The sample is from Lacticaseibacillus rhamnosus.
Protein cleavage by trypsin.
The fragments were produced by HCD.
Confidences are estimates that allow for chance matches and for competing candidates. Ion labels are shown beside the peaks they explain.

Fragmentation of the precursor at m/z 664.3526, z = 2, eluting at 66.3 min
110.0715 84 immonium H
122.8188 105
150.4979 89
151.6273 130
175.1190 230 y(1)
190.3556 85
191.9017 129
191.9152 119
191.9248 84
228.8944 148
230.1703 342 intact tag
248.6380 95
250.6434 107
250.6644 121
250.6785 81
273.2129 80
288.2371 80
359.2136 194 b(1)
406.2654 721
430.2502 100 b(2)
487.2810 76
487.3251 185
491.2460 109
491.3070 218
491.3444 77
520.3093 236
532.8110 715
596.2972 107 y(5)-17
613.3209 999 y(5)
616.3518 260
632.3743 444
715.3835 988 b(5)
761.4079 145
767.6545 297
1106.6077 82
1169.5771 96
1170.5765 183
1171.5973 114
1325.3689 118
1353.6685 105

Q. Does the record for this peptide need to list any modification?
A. Yes. Modification list: a TMT 6/10/11-plex tag on the N-terminus.

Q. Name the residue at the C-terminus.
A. R = arginine.

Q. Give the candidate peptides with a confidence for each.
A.
1) [TMT6plex]-EAGIDPFGHR | 99%

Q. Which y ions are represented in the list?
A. y1 and y5.

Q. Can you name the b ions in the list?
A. b1, b2 and b5.

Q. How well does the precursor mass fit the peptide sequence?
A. +1.7 ppm, based on a calculated m/z of 664.3514.

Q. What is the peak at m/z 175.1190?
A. The annotation at m/z 175.1190 is y(1), which stands for the last residue (R), charge 1+.